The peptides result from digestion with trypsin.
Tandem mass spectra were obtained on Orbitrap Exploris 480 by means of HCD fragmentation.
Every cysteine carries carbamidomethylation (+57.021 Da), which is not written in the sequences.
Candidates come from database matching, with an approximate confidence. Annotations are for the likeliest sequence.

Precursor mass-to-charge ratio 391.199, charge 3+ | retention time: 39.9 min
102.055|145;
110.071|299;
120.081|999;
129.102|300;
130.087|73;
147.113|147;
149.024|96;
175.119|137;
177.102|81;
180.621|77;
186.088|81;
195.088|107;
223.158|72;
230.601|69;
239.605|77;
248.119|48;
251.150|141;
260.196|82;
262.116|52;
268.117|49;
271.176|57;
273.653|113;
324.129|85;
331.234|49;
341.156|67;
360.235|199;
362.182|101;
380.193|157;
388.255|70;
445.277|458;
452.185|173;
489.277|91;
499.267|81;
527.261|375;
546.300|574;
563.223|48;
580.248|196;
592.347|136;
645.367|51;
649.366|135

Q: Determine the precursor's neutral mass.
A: It is 1170.575 Da, since (m/z − 1.00728) × 3 gives that value.

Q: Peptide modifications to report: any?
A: Negative.

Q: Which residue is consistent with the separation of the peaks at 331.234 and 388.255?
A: The spacing of 57.021 matches glycine (G), whose residue mass is 57.021.

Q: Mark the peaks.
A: y1 +K at 147.113; y2 +L at 260.196; y3 +A at 331.234; y4 +G at 388.255; y5 +G at 445.277; y6 +F at 592.347; y7 +G at 649.366; b2 +GH at 195.088; b3 +E at 324.129; b4 +Q at 452.185; b5^2+ +A at 262.116; b6 +G at 580.248; y1-H2O at 129.102; y1-NH3 at 130.087; b6-NH3 at 563.223; internal GGA at 186.088; imm. E at 102.055; imm. H at 110.071; imm. F at 120.081

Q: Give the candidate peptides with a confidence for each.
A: GHEQAGFGGALK [99%]
Another precursor seems to contribute: HLEFVGEGKR (3+, m/z 391.21): y1 at 175.119; b2 at 251.150; y3 at 360.235; b3 at 380.193; y4 at 489.277; b4 at 527.261; y5 at 546.300; y6 at 645.367